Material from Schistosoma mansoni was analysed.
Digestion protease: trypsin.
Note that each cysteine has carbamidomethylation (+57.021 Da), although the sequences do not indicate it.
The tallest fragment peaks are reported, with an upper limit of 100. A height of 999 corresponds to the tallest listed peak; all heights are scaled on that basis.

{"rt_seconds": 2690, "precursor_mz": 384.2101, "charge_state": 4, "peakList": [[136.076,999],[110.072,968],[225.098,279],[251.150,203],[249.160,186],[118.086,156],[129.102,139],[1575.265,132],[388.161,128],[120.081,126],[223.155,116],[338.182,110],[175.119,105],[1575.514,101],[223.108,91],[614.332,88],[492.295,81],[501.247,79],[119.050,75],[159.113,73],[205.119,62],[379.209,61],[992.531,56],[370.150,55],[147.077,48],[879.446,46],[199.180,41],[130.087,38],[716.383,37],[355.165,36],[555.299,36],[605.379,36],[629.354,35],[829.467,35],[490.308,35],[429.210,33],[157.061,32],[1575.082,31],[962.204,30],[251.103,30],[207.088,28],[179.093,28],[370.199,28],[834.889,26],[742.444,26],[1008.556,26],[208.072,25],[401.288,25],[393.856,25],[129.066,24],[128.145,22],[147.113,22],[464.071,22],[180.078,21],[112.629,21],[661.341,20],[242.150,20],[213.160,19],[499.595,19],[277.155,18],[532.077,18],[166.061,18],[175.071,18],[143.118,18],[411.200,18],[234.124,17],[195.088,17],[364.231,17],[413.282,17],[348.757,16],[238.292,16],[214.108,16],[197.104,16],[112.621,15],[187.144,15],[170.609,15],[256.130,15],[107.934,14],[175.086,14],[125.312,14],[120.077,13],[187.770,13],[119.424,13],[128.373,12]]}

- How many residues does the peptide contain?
  The peptide is 13 residues long.

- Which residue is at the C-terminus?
  V, that is, valine.

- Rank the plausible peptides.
  LYSHIIQHIHSSV [very strong]

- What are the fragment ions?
  110.072	Imm-H
118.086	y1
136.076	Imm-Y
147.077	int. SS-CO
157.061	int. SS-H2O
175.071	int. SS
197.104	int. SH-CO
205.119	y2
207.088	int. SH-H2O
223.108	int. YS-CO
223.155	int. HI-CO
225.098	int. SH
242.150	int. IQ
249.160	a2
251.103	int. YS
251.150	int. HI
277.155	b2
338.182	int. SHI
370.150	int. YSH-H2O
379.209	int. IQH
388.161	int. YSH
411.200	y4-H2O
429.210	y4
492.295	int. HIIQ
501.247	b4
614.332	b5
661.341	y6-H2O
992.531	b8

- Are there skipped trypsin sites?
  It has none.